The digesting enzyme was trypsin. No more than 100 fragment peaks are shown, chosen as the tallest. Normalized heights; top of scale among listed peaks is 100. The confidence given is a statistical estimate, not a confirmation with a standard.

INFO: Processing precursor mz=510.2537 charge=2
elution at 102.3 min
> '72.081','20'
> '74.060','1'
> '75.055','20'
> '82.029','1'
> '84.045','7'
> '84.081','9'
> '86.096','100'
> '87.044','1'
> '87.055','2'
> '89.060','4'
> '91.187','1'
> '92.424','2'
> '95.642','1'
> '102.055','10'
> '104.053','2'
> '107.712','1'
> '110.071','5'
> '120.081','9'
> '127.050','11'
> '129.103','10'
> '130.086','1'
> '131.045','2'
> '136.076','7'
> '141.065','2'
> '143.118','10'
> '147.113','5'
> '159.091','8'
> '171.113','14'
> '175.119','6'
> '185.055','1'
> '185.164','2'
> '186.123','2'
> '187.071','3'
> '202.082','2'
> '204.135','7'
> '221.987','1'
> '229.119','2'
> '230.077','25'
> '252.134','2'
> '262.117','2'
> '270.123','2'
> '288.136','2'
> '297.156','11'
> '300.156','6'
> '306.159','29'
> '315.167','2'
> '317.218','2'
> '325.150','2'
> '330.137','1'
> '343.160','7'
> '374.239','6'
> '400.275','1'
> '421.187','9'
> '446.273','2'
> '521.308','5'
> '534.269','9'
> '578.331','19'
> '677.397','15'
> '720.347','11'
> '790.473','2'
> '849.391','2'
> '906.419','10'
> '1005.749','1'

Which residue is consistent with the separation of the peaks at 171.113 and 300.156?
The residue matching the gap of 129.043 is glutamate (E), residue mass 129.043.

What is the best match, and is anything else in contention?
{"LGEWLDMR": 0.99}

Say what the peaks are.
175.12 is y1, 306.16 is y2, 421.19 is y3, 534.27 is y4, 720.35 is y5, 849.39 is y6, 906.42 is y7, 171.11 is b2, 300.16 is b3, 143.12 is a2, 187.07 is int. GE, 229.12 is int. LD, 84.05 is imm. E-H2O, 86.10 is imm. L/I, 102.06 is imm. E, 104.05 is imm. M, 159.09 is imm. W